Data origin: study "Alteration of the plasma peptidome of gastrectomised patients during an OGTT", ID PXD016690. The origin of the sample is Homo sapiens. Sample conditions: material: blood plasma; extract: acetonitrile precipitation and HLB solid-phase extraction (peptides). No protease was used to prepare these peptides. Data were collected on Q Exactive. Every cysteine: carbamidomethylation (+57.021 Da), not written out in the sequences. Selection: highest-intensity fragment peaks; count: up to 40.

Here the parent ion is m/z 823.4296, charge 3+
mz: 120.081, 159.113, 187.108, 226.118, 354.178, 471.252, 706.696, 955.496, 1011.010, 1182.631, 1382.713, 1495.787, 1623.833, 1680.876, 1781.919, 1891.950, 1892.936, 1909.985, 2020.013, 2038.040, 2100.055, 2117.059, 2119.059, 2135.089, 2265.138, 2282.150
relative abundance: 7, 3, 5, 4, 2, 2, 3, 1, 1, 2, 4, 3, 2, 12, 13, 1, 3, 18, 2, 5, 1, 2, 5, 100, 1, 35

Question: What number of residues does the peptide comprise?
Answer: 23 residues long.

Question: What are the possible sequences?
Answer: SVFPQQTGQLAELQPQDRAGARA
Probability correct: 99%

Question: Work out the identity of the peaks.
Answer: {"120.081": "imm(F)", "159.113": "a2", "187.108": "b2", "226.118": "internal PQ", "354.178": "internal PQQ", "471.252": "y9++", "955.496": "y18++", "1011.010": "y19-NH3++", "1182.631": "y11", "1382.713": "y13", "1495.787": "y14", "1680.876": "y16", "1781.919": "y17", "1891.950": "y18-H2O", "1892.936": "y18-NH3", "1909.985": "y18", "2020.013": "y19-H2O", "2038.040": "y19", "2117.059": "y20-H2O", "2135.089": "y20", "2265.138": "y21-NH3", "2282.150": "y21"}